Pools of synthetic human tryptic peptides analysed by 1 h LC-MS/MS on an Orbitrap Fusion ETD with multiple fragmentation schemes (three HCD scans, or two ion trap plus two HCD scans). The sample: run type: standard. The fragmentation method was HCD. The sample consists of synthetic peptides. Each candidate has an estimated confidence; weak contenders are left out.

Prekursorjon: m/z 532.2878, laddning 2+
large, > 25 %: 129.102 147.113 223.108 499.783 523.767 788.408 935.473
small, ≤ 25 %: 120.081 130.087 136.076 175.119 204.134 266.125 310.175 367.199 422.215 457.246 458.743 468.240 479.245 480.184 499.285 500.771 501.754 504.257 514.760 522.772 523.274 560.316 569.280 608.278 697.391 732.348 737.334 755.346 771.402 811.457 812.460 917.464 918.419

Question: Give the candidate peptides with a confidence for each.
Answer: KFGNIHYGK, probability 99%

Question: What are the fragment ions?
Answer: 120.08 imm F | 129.10 y1-H2O | 130.09 y1-NH3 | 136.08 imm Y | 147.11 y1 | 204.13 y2 | 367.20 y3 | 422.22 b7-NH3^2 | 468.24 y8^2 | 504.26 y4 | 560.32 b5 | 788.41 y7 | 917.46 b8 | 935.47 y8